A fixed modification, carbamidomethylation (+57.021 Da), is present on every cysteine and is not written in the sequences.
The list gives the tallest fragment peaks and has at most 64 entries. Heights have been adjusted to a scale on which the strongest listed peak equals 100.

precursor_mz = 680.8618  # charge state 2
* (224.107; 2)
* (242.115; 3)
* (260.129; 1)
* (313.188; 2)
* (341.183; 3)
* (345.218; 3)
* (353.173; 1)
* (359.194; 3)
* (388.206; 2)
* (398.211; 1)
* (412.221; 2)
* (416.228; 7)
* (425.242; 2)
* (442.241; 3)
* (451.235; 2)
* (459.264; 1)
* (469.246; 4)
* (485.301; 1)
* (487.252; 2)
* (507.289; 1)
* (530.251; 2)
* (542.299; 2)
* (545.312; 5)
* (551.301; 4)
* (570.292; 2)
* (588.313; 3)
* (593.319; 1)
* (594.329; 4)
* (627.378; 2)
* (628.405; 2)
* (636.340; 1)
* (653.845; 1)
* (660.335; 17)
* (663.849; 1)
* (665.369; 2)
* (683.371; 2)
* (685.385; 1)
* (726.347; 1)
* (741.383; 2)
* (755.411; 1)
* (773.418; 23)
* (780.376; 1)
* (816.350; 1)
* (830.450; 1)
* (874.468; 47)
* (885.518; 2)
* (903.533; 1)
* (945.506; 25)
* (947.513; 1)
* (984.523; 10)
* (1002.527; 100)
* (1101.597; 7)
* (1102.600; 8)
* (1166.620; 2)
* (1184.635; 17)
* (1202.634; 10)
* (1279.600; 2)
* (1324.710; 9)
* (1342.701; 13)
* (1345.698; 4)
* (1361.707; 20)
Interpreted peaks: y5 at 545.312, y6 +D at 660.335, y7 +L at 773.418, y8 +T at 874.468, y9 +A at 945.506, y10 +G at 1002.527, y11 +V at 1101.597, y11(2+) at 551.301, y12 +T at 1202.634, b3 +AST at 260.129, b4 +V at 359.194, b6 +GA at 487.252, y7-18 at 755.411, y10-18 at 984.523, y11-18(2+) at 542.299, y12-18 at 1184.635, y13-18(2+) at 636.340, b3-18 at 242.115, b4-18 at 341.183, b6-18 at 469.246, b7-18 at 570.292, b8-18 at 683.371, y11 iso1 at 1102.600
Top hit: ASTVGATLDEAVAR
Confidence in the match: very high, 99%
Modified residues: none
Chemical formula: C56H97N17O22
Error: +7.1 ppm
Intensity explained: 73%
Backbone bonds with an ion: 8 of 13
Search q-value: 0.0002
Specificity: one end was not made by the enzyme

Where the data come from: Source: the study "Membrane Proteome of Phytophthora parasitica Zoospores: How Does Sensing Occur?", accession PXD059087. The material is from Phytophthora nicotianae. Flagella and cell bodies separated, membrane proteins enriched (Mem-PER kit), SDS-PAGE gel bands trypsin-digested, C18 desalted; nanoElute C18 Aurora column, timsTOF Pro, positive DDA-PASEF, PEAKS label-free quantification. Recorded for this sample: material: zoospore flagella membrane fraction; time: zoospore stage; medium: V8 liquid medium, then 2% water agar for 7 days, zoospores released in water; extract: membrane-enriched (Mem-PER), SDS-PAGE gel band in-gel tryptic digest. The proteins were cleaved with trypsin. Run on timsTOF Pro.